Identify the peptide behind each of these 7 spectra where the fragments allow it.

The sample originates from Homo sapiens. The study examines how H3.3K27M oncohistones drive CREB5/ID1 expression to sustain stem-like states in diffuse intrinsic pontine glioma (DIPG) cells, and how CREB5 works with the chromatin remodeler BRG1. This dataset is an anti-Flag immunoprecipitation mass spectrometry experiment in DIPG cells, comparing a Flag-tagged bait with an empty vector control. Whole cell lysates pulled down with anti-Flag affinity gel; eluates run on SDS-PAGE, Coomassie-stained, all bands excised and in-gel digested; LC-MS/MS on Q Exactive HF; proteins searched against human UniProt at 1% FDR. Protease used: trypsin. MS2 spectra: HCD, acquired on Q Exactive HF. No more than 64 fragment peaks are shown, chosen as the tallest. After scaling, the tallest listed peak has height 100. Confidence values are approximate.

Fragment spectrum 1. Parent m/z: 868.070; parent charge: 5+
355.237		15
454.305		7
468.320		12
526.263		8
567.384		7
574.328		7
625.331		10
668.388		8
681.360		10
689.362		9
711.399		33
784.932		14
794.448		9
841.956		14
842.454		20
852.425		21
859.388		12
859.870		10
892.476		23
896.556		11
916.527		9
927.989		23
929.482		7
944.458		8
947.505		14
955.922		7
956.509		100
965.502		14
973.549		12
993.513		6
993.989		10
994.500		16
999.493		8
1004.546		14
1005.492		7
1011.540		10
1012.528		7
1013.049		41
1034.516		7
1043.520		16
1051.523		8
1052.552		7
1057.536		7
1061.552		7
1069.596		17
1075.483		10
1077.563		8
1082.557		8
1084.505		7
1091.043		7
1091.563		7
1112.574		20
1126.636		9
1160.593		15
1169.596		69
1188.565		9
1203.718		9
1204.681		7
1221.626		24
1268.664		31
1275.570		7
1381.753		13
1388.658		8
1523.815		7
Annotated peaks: 896.556 (y8) | 711.399 (y13^2) | 784.932 (y14^2 +F) | 841.956 (y15^2 +N) | 892.476 (y16^2 +T) | 927.989 (y17^2 +A) | 956.509 (y18^2 +G) | 1013.049 (y19^2 +I) | 1069.596 (y20^2 +I) | 842.454 (y39^5) | 1011.540 (b9) | 993.989 (b18^2) | 1043.520 (b19^2 +V) | 947.505 (y18-H2O^2) | 1004.546 (y19-NH3^2) | 681.360 (b6-NH3) | 794.448 (b7-NH3) | 1034.516 (b19-H2O^2) | 1091.043 (b20-H2O^2) | 1091.563 (b20-NH3^2) | 1268.664 (b24-NH3^2) | 355.237 (int QLL)
Putative peptide: QTINQLLAEMDGFKPNEGVIIIGATNFPEALDNALIRPGR (high, 90%)
Matched intensity: 49% | Species: Homo sapiens | Neutral mass: 4335.314 Da | Stretches of unproven order: T2-E9, M10-G18, P28-D32, N33-R40

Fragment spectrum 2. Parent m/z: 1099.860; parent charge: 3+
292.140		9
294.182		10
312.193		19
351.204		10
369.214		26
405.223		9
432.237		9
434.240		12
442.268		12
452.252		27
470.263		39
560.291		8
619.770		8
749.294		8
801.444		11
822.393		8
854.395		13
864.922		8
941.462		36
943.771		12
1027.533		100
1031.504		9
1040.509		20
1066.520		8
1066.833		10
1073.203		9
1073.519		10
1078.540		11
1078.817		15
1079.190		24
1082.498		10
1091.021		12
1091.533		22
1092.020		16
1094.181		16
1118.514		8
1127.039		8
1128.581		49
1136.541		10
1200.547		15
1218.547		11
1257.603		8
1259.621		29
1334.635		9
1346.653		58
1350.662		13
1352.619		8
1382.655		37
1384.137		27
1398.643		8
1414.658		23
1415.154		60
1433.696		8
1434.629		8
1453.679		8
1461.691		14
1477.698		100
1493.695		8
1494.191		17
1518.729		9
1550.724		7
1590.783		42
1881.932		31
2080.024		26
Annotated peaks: 432.237 (y3 +AWR) | 560.291 (y4 +Q) | 801.444 (y6 +QL) | 1027.533 (y8 +PE) | 1128.581 (y9 +T) | 1259.621 (y10 +M) | 1346.653 (y11 +S) | 1477.698 (y12 +M) | 1590.783 (y13 +I) | 1881.932 (y16 +PGH) | 941.462 (y16^2) | 2080.024 (y18 +PT) | 1040.509 (y18^2) | 1414.658 (y25^2) | 1493.695 (y27^2 +GT) | 312.193 (b3 +TPI) | 369.214 (b4 +G) | 470.263 (b5 +T) | 1218.547 (b12) | 854.395 (b17^2) | 1031.504 (y18-H2O^2) | 1382.655 (y25-CH4SO^2) | 1461.691 (y27-CH4SO^2) | 294.182 (b3-H2O) | 351.204 (b4-H2O) | 452.252 (b5-H2O) | 1200.547 (b12-H2O) | 1398.643 (b14-H2O) | 442.268 (a5) | 1094.181 (parent-NH3^3) | 292.140 (int PGH) | 405.223 (int PGHI) | 1415.154 (y25^2 M+1) | 1494.191 (y27^2 M+1)
Putative peptide: TPIGTPAM(ox)NM(ox)ATPTPGHIMSMTPEQLQAWR (very high, 99%)
Matched intensity: 73% | Species: Homo sapiens | Neutral mass: 3296.558 Da | Stretches of unproven order: T1-I3, P6-T12, P13-T14, P15-H17, P23-E24, Q25-L26, A28-R30

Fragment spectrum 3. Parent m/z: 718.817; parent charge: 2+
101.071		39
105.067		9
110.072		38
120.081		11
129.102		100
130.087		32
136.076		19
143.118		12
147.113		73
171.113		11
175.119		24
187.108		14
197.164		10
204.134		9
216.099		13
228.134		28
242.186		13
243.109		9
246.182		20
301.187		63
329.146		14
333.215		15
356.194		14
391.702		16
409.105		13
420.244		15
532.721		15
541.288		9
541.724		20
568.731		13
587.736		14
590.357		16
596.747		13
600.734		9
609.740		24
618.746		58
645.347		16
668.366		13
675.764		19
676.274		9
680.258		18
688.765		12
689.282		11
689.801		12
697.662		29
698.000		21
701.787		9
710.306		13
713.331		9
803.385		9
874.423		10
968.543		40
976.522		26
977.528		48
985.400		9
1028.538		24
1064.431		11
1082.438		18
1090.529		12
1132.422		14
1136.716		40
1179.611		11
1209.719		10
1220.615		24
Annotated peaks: -
Putative peptide: no peptide assigned
Neutral mass: 1435.619 Da

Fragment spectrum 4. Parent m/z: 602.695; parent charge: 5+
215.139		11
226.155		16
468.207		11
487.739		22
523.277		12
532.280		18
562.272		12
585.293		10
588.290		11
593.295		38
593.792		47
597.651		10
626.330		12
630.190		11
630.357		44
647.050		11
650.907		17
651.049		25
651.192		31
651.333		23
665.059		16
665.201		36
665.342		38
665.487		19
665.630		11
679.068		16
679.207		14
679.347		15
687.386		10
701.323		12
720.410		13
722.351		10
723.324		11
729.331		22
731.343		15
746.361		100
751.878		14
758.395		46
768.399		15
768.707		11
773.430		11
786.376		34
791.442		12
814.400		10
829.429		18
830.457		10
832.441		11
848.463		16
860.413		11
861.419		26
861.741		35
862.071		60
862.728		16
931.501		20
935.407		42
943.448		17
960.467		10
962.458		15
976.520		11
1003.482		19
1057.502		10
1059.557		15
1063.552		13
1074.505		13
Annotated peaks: -
Putative peptide: not identified
Neutral mass: 3008.439 Da

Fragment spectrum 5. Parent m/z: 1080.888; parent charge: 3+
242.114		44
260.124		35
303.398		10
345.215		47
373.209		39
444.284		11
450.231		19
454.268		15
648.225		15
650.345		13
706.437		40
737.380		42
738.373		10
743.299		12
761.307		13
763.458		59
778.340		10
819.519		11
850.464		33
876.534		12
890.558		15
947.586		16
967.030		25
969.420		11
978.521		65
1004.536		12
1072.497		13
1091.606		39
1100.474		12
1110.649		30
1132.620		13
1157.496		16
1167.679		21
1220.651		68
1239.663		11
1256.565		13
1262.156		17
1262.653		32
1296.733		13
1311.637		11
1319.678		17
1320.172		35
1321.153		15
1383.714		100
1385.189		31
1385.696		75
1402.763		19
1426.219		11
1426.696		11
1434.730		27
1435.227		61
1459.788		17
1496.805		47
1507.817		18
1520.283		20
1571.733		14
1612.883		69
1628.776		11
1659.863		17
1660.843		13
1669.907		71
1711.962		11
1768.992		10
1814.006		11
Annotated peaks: -
Putative peptide: none found
Neutral mass: 3239.642 Da

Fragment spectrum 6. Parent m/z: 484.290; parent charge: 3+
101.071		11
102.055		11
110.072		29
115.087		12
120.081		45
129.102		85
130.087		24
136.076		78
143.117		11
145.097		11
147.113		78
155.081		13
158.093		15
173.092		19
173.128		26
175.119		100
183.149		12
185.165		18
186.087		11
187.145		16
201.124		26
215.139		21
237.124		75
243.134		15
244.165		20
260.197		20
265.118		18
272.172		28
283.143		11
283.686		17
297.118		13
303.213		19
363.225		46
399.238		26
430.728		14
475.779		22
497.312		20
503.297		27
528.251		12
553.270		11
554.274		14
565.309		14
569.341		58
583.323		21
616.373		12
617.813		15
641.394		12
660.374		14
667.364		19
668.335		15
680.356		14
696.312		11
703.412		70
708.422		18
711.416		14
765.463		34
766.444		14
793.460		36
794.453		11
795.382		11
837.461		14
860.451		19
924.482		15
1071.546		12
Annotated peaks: -
Putative peptide: none found
Neutral mass: 1449.848 Da

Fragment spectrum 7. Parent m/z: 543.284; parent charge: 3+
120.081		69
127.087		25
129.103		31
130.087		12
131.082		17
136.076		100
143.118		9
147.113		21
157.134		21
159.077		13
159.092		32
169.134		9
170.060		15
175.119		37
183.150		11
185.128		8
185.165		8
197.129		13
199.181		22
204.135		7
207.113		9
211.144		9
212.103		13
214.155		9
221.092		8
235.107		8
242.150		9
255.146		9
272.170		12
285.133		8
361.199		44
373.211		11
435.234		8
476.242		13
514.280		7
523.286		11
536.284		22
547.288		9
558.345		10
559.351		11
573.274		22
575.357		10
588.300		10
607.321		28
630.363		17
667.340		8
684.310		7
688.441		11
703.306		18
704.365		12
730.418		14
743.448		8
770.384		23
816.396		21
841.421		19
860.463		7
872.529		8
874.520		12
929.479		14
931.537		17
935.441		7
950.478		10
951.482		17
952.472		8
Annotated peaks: -
Putative peptide: unknown
Neutral mass: 1626.830 Da